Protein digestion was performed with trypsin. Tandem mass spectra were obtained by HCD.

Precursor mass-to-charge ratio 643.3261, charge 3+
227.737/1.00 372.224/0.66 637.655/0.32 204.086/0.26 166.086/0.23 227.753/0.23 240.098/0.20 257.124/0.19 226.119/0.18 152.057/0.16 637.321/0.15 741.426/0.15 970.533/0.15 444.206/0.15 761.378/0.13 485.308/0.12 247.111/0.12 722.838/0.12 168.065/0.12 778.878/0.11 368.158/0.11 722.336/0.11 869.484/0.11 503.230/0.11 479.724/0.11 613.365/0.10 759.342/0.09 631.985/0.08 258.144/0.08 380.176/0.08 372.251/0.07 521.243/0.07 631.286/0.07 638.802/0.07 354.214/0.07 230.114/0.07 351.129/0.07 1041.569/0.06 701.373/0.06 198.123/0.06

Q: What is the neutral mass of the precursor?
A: 1926.956 Da; that is (m/z − 1.00728) times 3.

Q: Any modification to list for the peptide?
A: Yes. On the peptide: oxidation on M2.

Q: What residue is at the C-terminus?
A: K (lysine).

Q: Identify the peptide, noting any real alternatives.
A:
#1 VM(ox)QQQQQATQQQLPQK (99%)

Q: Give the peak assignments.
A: b2 = 247.111 | y2-NH3 = 258.144 | y3-H2O = 354.214 | y3 = 372.224 | y4 = 485.308 | b4 = 503.230 | y5 = 613.365 | b5 = 631.286 | parent-H2O+++ = 637.321 | parent-NH3+++ = 637.655 | y6 = 741.426 | b6 = 759.342 | y7 = 869.484 | y8 = 970.533 | y9 = 1041.569

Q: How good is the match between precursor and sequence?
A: By calculation the m/z is 643.3267, which means an error of -0.9 ppm.

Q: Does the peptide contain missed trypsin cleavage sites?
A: None.

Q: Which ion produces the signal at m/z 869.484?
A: That peak, m/z 869.484, is y7: the last 7 residues (QQQLPQK), charge 1+.